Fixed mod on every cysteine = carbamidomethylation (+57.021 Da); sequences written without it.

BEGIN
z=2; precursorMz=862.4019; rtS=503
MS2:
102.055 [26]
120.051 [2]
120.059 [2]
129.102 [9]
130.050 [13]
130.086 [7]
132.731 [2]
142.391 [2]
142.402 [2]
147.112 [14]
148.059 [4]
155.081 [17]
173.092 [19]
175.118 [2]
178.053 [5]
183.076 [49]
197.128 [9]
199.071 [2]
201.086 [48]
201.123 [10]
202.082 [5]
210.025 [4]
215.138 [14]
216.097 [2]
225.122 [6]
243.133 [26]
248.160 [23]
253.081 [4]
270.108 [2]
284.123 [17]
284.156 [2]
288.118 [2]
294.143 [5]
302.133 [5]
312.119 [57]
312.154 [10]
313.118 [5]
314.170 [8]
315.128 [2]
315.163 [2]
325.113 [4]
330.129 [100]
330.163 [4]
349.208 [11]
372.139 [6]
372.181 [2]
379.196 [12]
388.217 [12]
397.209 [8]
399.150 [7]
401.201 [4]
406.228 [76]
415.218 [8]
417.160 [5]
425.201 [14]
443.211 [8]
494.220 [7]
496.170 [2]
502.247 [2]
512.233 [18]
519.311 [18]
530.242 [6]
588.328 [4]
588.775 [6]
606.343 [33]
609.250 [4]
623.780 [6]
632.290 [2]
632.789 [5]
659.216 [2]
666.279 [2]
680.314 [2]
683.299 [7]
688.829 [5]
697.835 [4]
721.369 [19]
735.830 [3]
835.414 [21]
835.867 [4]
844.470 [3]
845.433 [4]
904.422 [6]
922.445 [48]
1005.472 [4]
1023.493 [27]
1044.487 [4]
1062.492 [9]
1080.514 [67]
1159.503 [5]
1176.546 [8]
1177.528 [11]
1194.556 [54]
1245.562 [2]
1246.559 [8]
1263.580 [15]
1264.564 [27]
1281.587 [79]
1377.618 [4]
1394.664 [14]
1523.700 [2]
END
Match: EAELSNGTSNDSIGTTK
Estimated confidence: confident, 99%
Molecular formula: C68H114N20O32 | Mass error: -0.9 ppm | Share of listed intensity explained: 83% | Backbone bonds with an ion: 15 of 16 | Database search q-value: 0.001 | Protein: Adenylosuccinate synthetase (purA, P21900) | Organism: Dictyostelium discoideum | Neutral mass: 1722.789 Da | Order taken from the database: E1-A2
Ion assignments: b3 at 330.129, y13 at 1281.587, y4 at 406.228, y11 at 1080.514, b3-H2O at 312.119, y12 at 1194.556, b2-H2O at 183.076, y9 at 922.445, b2 at 201.086, y6 at 606.343, y10 at 1023.493, y13-NH3 at 1264.564, a1 at 102.055, int. EL at 243.133, y2 at 248.160, y8 at 835.414, y7 at 721.369, a2 at 173.092, b5-H2O at 512.233, y5 at 519.311, y13-H2O at 1263.580, y14 at 1394.664, int. EL-CO at 215.138, y1 at 147.112, b4-H2O at 425.201, y4-H2O at 388.217, y12-NH3 at 1177.528, y3 at 349.208, int. ELS-H2O at 312.154, int. LS at 201.123, y1-H2O at 129.102, b4 at 443.211, a4 at 415.218, y12-H2O at 1176.546, int. AEL at 314.170, b7-H2O at 683.299, y1-NH3 at 130.086, int. EL-H2O at 225.122, b5 at 530.242, y12-H2O^2+ at 588.775, int. SN at 202.082, a3 at 302.133, y14-H2O^2+ at 688.829, y13-NH3^2+ at 632.789, int. AELS at 401.201, y6-H2O at 588.328, y10-H2O at 1005.472, y14^2+ at 697.835, int. ELS at 330.163, y13-H2O^2+ at 632.290, y15 at 1523.700, a5 at 502.247, int. LSN at 315.163

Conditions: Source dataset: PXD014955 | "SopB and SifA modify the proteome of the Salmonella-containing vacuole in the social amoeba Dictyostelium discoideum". The study's record names Dictyostelium discoideum and Salmonella enterica subsp. enterica serovar Typhimurium str. 14028S. The sample: fraction: gel slice 6. Proteins were subjected to digestion with trypsin. Fragment spectra were generated by HCD and measured on Q Exactive.